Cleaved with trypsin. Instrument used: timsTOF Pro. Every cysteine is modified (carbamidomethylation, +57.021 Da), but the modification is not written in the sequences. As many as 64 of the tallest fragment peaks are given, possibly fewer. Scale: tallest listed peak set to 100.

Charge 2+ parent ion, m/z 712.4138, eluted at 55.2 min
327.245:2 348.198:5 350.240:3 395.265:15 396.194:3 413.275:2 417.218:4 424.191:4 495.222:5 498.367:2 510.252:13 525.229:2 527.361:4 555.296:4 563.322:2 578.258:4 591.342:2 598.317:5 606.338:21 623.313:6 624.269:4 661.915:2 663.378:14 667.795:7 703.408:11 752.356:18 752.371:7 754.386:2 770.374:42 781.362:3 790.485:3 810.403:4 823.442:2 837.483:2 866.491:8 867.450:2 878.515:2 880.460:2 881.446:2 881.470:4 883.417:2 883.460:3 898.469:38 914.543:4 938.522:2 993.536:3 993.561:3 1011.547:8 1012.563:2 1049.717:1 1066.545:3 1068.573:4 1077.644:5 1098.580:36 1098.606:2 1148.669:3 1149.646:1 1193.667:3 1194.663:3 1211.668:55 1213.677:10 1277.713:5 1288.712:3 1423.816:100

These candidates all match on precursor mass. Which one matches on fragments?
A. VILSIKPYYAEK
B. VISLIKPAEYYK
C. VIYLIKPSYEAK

Final answer: A, VILSIKPYYAEK. b and y ions with a match: 11 for A, 7 for B and 5 for C.

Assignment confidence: firm
Fragment matches:
b4-H2O	395.27
b4	413.28
internal PYYA	495.22
y4	510.25
y10²⁺	606.34
internal PYYAE	624.27
precursor-H2O²⁺	703.41
y6-H2O	752.36
y6	770.37
y7-H2O	880.46
y7-NH3	881.45
y7	898.47
y8-H2O	993.54
y8	1011.55
b9	1077.64
y9	1098.58
b10	1148.67
y10-H2O	1193.67
y10-H2O isotope	1194.66
y10	1211.67
b11	1277.71
precursor	1423.82